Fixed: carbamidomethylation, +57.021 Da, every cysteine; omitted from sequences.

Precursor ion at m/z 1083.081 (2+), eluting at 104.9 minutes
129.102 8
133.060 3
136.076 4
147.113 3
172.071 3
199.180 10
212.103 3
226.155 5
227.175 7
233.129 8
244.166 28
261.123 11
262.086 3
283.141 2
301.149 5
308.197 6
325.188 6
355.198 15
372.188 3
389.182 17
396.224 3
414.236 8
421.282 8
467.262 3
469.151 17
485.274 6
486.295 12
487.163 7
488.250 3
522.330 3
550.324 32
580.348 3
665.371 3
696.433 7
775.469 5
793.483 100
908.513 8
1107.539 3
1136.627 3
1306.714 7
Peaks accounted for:
  129.102 y1-H2O
  147.113 y1
  199.180 a2
  226.155 y2-H2O
  227.175 b2
  244.166 y2
  262.086 int. NM(+15.99)
  301.149 int. AGTA
  308.197 int. PPI
  355.198 y3-H2O
  421.282 int. PPIL
  486.295 y4
  550.324 int. PPILE
  580.348 b7-H2O
  696.433 y6
  775.469 y7-H2O
  793.483 y7
  908.513 y8
  1136.627 y10
  1306.714 y12
Proposed peptide: IIAGTAANM(+15.99)GIDIDPPILEPK 90%
PTMs: oxidation on M9 | Molecular formula: C96H161N23O31S | Backbone bonds with an ion: 9 of 20 | Neutral mass: 2164.147 Da

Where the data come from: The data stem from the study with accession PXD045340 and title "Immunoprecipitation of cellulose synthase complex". The origin of the sample is Arabidopsis thaliana. Sample conditions: material: seedlings; genotype: expressing LTi6b-GFP; treatment: control bait LTi6b-GFP; time: 10 days old; extract: GFP-Trap immunoprecipitation, on-bead trypsin digest. The protease here was trypsin. The instrument was Q Exactive, and the fragmentation method was HCD.